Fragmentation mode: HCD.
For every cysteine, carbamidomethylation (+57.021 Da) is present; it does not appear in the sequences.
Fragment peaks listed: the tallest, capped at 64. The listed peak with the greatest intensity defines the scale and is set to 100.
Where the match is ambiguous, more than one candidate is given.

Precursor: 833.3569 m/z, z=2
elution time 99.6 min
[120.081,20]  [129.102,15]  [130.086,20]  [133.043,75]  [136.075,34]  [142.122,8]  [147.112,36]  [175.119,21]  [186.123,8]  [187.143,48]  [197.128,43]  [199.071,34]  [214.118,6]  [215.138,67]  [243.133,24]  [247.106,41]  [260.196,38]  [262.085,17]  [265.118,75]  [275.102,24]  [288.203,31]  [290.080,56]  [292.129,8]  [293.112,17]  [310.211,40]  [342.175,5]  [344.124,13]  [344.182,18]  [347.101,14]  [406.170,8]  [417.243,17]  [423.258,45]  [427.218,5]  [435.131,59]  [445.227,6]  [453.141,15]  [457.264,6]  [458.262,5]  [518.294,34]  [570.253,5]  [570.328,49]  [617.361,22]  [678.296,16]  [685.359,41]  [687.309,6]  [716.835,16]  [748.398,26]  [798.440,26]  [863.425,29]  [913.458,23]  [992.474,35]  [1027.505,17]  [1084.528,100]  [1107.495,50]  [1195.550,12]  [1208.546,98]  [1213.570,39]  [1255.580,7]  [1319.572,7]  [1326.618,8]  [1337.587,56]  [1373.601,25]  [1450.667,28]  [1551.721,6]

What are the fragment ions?
mz,ion
147.112,y1
260.196,y2
423.258,y3
570.328,y4
685.359,y5
798.440,y6
913.458,y7
1027.505,y8
1084.528,y9
1213.570,y10
1373.601,y11
687.309,y11^2
293.112,b2
453.141,b3
129.102,y1-H2O
130.086,y1-NH3
1195.550,y10-H2O
678.296,y11-H2O^2
275.102,b2-H2O
435.131,b3-H2O
265.118,a2
262.085,internal CE-CO
290.080,internal CE
347.101,internal CEG
120.081,Imm-F
133.043,Imm-C(cam)
136.075,Imm-Y

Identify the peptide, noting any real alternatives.
EYCEGNDLDFYLK
Certainty: firm, 99%

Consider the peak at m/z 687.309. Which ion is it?
The ion observed at m/z 687.309 is y11^2. It represents the last 11 residues (CEGNDLDFYLK), charge 2+.

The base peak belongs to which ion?
The peak at m/z 1084.528 comes from y9, that is, the last 9 residues (GNDLDFYLK), charge 1+.